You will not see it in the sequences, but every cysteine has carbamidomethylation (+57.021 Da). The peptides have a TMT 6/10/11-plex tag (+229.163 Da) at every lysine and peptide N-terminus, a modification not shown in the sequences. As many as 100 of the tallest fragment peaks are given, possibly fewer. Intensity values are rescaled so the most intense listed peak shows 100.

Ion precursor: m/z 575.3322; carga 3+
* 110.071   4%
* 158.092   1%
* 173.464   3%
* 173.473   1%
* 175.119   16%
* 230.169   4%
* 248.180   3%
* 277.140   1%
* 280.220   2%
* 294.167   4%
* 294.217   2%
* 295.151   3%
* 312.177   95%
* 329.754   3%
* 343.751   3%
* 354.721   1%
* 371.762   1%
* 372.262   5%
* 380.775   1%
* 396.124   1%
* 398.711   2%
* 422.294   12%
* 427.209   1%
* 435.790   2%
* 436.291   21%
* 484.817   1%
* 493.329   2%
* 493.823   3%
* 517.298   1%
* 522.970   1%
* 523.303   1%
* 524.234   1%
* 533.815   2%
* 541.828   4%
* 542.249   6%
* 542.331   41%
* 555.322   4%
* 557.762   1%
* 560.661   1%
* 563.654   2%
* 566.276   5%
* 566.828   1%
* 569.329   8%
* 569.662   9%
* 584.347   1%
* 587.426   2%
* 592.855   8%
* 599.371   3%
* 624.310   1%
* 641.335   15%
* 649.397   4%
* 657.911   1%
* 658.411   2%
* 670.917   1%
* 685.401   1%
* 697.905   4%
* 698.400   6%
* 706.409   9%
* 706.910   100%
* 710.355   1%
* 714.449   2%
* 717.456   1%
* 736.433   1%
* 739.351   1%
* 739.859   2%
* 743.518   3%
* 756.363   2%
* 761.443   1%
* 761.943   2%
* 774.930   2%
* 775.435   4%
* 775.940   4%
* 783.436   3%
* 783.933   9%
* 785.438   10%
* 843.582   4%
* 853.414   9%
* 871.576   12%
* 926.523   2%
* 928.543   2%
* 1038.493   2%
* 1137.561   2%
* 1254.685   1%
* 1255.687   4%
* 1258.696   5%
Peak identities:
175.119: y1+
312.177: y2+
427.209: y3+
641.335: y5+
756.363: y6+
853.414: y7+
1038.493: y9+
1137.561: y10+
587.426: b1+
294.217: b1++
343.751: b2++
743.518: b3+
372.262: b3++
871.576: b4+
436.291: b4++
484.817: b5++
542.331: b6++
592.855: b7++
649.397: b8++
706.910: b9++
775.435: b10++
158.092: y1-NH3+
294.167: y2-H2O+
295.151: y2-NH3+
624.310: y5-NH3+
533.815: b6-NH3++
584.347: b7-NH3++
697.905: b9-H2O++
698.400: b9-NH3++
843.582: a4+
569.329: precursor-H2O+++
569.662: precursor-NH3+++
110.071: Imm-H
230.169: cleaved tag
775.940: b10++ 13C
Leading candidate: KVGQPN(deam)TIDHR - confident, 99%
Calculated mass: 1722.9783 Da
Intensity explained: 75%
Bonds covered: 10 of 10
Residues the ladder does not order: none

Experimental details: Sample: Thermochaetoides thermophila. The sample: strain: CGMCC 3.17990; material: mycelium; medium: CCM medium; time: 3 days growth; temperature: 30, 50 and 55 °C mixed in one TMT set; fraction: 1. Digest: trypsin. MS2 spectra: HCD, acquired on Q Exactive Plus.